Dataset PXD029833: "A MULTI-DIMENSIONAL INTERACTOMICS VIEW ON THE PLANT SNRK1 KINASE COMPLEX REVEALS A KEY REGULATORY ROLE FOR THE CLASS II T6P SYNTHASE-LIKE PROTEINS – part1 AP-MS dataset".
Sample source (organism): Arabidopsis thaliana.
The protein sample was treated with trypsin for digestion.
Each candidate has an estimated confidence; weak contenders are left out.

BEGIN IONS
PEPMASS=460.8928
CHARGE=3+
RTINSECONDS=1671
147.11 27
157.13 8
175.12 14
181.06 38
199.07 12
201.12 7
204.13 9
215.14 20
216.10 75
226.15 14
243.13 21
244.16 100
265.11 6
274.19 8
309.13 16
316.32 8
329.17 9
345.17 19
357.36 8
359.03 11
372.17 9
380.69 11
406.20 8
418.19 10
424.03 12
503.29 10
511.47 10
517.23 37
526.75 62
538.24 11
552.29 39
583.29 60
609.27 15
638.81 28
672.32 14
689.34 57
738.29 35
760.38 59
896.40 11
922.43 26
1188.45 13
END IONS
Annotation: 147.11 [y1 +K] | 244.16 [y2 +P] | 552.29 [y5 +GNH] | 689.34 [y6 +H] | 345.17 [y6++] | 760.38 [y7 +A] | 380.69 [y7++] | 526.75 [y9++ +EY] | 583.29 [y10++ +L] | 216.10 [b2 +SQ] | 226.15 [y2-H2O] | 672.32 [y6-NH3] | 638.81 [y11-NH3++] | 199.07 [b2-NH3] | 609.27 [b11-NH3++] | 215.14 [internal LE-CO] | 243.13 [internal LE] | 309.13 [internal HGN]
Possible identities:
#1 SQLEYAHGNHPK, probability 0.99
Modified residues: none | Elemental formula: C60H89N19O19 | Intensity explained: 67% | Bonds covered: 7 of 11 | Neutral mass: 1379.657 Da | Residues whose order the peaks leave open: S1-Q2, E4-Y5, G8-H10